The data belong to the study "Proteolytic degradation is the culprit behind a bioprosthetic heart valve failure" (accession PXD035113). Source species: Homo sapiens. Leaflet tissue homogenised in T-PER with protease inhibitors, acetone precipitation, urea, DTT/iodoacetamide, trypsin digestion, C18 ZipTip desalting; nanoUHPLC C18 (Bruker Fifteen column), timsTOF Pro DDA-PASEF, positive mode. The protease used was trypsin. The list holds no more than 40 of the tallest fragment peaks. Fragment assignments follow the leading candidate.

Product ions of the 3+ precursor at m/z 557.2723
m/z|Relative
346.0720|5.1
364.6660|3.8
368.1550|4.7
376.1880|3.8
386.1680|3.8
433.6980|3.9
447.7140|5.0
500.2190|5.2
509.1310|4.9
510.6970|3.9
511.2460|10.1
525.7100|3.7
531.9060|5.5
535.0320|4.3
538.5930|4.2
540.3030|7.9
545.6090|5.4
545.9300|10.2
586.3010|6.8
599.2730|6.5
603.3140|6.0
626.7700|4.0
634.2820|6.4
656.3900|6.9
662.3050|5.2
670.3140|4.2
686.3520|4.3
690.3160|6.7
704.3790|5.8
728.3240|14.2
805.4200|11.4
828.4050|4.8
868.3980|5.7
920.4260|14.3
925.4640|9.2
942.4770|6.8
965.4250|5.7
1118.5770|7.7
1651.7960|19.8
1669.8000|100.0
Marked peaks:
603.3140	y5
704.3790	y6
805.4200	y7
942.4770	y8
728.3240	b5
364.6660	b5(2+)
586.3010	y5-NH3
686.3520	y6-H2O
925.4640	y8-NH3
1669.8000	precursor
Possible sequences:
1. (cam)-RAPWC(cam)HTTNSQVR | 35%
2. anything else | 65%
Measured neutral mass: 1668.795 Da